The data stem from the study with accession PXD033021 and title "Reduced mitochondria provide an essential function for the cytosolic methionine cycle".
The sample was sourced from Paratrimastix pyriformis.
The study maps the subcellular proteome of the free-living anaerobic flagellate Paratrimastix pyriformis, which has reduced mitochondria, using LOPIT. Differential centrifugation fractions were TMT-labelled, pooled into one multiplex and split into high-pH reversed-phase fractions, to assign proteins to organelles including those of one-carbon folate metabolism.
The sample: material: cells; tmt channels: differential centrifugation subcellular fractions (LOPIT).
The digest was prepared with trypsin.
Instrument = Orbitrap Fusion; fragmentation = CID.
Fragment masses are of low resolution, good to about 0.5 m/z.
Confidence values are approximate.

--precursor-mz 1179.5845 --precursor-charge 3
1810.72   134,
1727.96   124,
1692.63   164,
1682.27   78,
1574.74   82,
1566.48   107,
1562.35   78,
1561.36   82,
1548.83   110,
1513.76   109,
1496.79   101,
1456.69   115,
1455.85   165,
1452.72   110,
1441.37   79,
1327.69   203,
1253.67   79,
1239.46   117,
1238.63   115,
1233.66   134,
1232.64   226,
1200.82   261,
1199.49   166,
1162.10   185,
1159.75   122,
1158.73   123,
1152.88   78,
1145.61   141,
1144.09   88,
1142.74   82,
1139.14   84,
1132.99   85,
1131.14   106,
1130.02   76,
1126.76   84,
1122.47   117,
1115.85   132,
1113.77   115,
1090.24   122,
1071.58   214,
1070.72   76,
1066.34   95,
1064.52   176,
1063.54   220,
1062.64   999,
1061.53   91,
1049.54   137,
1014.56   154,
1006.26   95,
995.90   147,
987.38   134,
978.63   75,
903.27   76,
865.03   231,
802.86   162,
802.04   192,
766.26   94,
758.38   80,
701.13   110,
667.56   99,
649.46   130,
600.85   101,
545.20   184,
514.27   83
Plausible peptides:
- (tmt)-ADEVGTPYAVTVDFDTIDAQHPNFESVTLR (prob. 0.90)
Elemental formula: C154[13C]4H239N38[15N]O53; Theoretical neutral mass: 3535.7310 Da; Precursor mass error: +0.2 ppm; Share of listed intensity explained: 33%; Cleavages seen: 11 of 29; Source protein: Glycine--tRNA ligase 1 (PAPYR_6672, A0ABQ8UJW9); Protein positions: 398-427; Neutral mass: 3535.732 Da
Peak labels: y9 = 1062.64 | y10 = 1199.49 | y11 = 1327.69 | y13 = 1513.76 | y15 = 1727.96 | y17++ = 995.90 | y20++ = 1152.88 | y28++ = 1561.36 | b3 = 545.20 | b10 = 1232.64 | b27++ = 1574.74 | b29++ = 1682.27 | y27++ or y13-NH3 = 1496.79 | y9 isotope = 1063.54 | b10 isotope = 1233.66